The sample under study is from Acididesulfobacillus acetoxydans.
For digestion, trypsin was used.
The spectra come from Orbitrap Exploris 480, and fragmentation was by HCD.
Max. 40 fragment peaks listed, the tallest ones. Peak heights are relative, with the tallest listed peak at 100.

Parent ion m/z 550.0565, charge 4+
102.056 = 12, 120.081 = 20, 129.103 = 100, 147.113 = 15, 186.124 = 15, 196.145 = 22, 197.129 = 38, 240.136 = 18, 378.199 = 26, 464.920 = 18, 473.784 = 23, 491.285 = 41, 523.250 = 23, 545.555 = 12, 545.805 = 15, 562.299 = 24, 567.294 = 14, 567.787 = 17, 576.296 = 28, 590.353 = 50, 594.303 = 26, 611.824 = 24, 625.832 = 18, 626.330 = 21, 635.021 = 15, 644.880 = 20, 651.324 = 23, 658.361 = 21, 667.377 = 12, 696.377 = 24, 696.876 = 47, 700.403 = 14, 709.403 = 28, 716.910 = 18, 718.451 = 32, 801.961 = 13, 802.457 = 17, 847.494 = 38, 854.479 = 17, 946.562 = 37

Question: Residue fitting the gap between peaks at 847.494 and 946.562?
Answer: Gap: 99.068 | Match: valine (V) | Residue mass: 99.068

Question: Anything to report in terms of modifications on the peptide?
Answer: Yes, record cyclisation to pyroglutamate on the N-terminus.

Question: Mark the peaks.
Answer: 102.056: immonium E; 129.103: y(1)-H2O; 147.113: y(1); 186.124: y(2)-H2O; 197.129: a(2); 378.199: y(4); 473.784: y(9)^2; 491.285: y(5); 545.555: precursor-H2O^4; 545.805: precursor-H2O^4 isotope; 567.787: b(12)-H2O^2; 590.353: y(6); 644.880: y(13)^2; 658.361: y(20)^3; 700.403: y(14)-H2O^2; 709.403: y(14)^2; 718.451: y(7); 801.961: y(16)^2; 802.457: y(16)^2 isotope; 847.494: y(8); 946.562: y(9)

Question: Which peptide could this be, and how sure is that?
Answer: (pyro)-QIANNAGKEGSVVVEKVLSSGK
Match confidence: 99%